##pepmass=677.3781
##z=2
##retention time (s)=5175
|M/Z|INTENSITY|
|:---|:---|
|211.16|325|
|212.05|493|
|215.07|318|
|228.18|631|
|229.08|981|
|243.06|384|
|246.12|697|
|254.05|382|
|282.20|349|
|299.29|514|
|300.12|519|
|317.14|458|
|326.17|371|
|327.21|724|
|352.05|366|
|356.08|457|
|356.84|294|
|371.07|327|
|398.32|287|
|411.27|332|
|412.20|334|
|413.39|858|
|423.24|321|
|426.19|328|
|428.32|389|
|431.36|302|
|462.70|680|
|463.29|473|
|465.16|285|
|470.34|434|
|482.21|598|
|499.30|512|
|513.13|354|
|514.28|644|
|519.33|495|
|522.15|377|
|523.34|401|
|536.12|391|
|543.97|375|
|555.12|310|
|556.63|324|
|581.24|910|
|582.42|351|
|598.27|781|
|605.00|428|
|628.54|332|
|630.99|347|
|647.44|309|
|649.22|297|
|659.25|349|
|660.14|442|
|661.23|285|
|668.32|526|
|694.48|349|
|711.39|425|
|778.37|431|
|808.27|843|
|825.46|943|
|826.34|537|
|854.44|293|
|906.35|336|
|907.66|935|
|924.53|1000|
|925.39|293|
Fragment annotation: 246.12 (y2), 317.14 (y3), 243.06 (b2), 499.30 (b5), 598.27 (b6), 711.39 (b7), 825.46 (b8), 924.53 (b9), 228.18 (y2-H2O), 482.21 (b5-NH3), 215.07 (a2), 668.32 (precursor-H2O^2), 826.34 (b8 M+1), 925.39 (b9 M+1)
Putative IDs:
1. QNANAVLNVIANL (0.99)
Modified residues: none | Formula: C58H100N18O19 | Theoretical neutral mass: 1352.7412 Da | Error: +0.3 ppm | Backbone bonds with an ion: 8 of 12 | From protein: Aspartyl protease AED3 (AED3, O04496) | Position in protein: 413-425 | Peptide ends: one end was not made by the enzyme | Residues whose order the peaks leave open: Q1-N2, A3-A5, N12-L13

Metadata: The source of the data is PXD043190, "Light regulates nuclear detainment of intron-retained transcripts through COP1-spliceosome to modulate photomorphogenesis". Species: Arabidopsis thaliana. Sample conditions: genotype: DCS6 overexpression (YFP tag); treatment: immunoprecipitation bait DCS6 (YFP tag). The digesting enzyme was trypsin. Instrument: Orbitrap Fusion; fragmentation: HCD. Fragment tolerance: 0.5 m/z.